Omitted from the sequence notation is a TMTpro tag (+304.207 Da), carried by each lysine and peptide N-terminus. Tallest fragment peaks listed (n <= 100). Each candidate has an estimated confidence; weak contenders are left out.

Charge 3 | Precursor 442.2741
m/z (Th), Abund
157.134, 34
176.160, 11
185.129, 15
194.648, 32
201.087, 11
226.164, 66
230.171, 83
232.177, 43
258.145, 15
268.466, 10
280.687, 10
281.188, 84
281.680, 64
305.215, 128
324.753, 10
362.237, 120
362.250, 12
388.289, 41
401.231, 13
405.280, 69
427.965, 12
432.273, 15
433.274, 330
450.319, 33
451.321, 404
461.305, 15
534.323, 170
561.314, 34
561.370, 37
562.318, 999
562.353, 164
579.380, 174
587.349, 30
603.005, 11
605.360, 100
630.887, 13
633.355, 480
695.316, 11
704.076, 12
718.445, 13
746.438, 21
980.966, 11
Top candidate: GAEALQK
Confidence: firm, 98%
Runners-up: none in contention
Mods: only the fixed ones
Molecular formula: C46[13C]14H103N11[15N]4O17
Mass error: -0.2 ppm
Intensity explained: 86%
Bond coverage: 6 of 6
Precursor neutral mass: 1323.800 Da
Residues the ladder does not order: none
Annotated peaks: 562.318 b3, 633.355 b4, 451.321 y1, 433.274 b2, 579.380 y2, 534.323 a3, 562.353 y2-NH3, 305.215 whole tag, 362.237 b1, 605.360 a4, 405.280 a2, 226.164 y1++, 281.680 y2-NH3++, 561.370 y2-H2O, 157.134 int(AL-CO), 746.438 b5, 185.129 int(AL), 718.445 a5, 201.087 int(AE)

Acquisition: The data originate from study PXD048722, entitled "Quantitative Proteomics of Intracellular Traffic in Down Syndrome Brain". Sample source (organism): Mus musculus. Sample conditions: strain: Ts65Dn x B6C3F1 offspring; material: cerebral cortex synaptic fraction; extract: Triton-insoluble synaptic fraction. Digested with trypsin. Acquired on Orbitrap Fusion.